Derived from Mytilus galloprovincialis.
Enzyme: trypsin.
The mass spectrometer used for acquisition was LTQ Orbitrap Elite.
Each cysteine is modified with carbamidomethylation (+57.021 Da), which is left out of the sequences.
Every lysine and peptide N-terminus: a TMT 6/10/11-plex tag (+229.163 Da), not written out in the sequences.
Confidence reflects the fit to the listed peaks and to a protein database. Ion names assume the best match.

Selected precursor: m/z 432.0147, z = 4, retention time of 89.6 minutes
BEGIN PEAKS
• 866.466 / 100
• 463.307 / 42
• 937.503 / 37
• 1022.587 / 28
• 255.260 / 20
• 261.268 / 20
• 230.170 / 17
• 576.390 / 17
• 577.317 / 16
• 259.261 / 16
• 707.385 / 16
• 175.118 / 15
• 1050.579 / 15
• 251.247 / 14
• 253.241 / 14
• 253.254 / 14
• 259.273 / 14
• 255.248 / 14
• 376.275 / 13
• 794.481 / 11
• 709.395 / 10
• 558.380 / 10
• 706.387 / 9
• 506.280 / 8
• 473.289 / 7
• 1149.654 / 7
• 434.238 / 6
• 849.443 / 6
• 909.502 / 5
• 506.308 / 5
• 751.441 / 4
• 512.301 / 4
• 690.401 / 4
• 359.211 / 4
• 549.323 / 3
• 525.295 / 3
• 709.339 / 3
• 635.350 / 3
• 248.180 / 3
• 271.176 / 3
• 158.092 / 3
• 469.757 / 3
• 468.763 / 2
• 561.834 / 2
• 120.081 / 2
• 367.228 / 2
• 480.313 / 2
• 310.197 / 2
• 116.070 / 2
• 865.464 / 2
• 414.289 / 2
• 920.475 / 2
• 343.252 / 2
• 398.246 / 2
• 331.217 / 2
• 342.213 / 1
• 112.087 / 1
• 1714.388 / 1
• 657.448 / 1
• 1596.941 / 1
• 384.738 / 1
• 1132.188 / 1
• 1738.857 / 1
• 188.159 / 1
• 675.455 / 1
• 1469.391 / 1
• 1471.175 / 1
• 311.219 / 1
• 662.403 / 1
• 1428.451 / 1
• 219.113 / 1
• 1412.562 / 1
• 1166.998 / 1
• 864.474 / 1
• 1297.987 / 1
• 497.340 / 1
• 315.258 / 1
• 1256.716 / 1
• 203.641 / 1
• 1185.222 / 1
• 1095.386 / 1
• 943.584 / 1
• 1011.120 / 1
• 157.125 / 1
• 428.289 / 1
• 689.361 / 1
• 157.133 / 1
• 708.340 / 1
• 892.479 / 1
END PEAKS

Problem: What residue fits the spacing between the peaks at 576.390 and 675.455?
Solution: The spacing comes out at 99.065. That corresponds to valine (V), residue mass 99.068.

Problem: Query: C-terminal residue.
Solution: Lysine [K].

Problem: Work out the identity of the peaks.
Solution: 376.275 y_1, 463.307 y_2, 576.390 y_3, 675.455 y_4, 367.228 b_1, 480.313 b_2, 751.441 b_4, 866.466 b_5, 937.503 b_6, 1050.579 b_7, 1149.654 b_8, 558.380 y_3-H2O, 657.448 y_4-H2O, 310.197 b_3-NH3²⁺, 849.443 b_5-NH3, 920.475 b_6-NH3, 909.502 a_6, 1022.587 a_7, 112.087 imm. R-NH3, 230.170 cleaved tag

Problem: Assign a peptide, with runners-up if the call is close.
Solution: HLRDDAIVLSK
Match confidence: very high